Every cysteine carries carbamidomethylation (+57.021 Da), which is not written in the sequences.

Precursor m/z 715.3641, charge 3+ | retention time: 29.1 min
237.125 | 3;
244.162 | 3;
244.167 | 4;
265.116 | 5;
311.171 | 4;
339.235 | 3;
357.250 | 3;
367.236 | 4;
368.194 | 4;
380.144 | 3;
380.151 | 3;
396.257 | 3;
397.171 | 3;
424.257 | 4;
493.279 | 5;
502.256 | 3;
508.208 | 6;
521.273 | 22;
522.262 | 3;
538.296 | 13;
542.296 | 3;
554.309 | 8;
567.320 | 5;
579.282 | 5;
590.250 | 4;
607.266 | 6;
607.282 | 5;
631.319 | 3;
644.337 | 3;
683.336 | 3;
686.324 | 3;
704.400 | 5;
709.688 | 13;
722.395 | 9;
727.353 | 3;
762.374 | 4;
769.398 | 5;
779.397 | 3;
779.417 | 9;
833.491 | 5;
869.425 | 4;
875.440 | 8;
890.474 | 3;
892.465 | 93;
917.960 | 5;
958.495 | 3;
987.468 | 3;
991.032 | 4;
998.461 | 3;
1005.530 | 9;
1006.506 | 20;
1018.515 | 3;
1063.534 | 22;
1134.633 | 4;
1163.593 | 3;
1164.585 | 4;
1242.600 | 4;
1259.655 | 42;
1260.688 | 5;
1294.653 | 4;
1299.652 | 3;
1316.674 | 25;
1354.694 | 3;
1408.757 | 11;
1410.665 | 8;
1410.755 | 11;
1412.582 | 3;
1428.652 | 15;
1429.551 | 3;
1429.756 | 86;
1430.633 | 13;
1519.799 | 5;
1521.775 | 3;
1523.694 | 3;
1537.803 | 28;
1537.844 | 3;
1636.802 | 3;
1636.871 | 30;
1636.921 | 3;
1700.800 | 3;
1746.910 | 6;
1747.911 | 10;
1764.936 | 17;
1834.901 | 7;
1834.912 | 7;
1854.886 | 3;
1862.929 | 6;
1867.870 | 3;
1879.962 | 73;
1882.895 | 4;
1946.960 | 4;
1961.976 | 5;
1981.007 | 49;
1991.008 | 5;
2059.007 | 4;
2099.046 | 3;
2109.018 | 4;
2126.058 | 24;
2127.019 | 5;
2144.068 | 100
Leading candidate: YTDQVEFQKGDKNYALPK (prob. 99%)
Modifications: none
Calculated monoisotopic mass: 2143.0586 Da
Precursor mass error: +5.5 ppm
Explained intensity: 40%
Measured neutral mass: 2143.070 Da
Order taken from the database: F7-Q8, G10-D11, K12-A15, P17-K18
Fragment annotation: 237.125 a2; 244.167 y2; 265.116 b2; 357.250 y3; 380.144 b3; 508.208 b4; 567.320 y10++; 579.282 a5; 590.250 b5-NH3; 607.266 b5; 709.688 precursor-NH3+++; 769.398 y13++; 833.491 y7; 1005.530 y9; 1408.757 y12; 1519.799 y13-H2O; 1537.803 y13; 1636.871 y14; 1746.910 y15-H2O; 1747.911 y15-NH3; 1764.936 y15; 1862.929 y16-NH3; 1879.962 y16; 1882.895 b16-H2O; 1981.007 y17; 2144.068 precursor

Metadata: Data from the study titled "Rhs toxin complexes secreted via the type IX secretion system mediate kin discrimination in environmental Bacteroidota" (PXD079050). Sampled organism(s): Chryseobacterium nematophagum. Sample details: material: culture supernatant (secreted proteins); time: overnight culture; extract: TCA precipitation. Proteolysis: trypsin. The peptides were measured on timsTOF HT.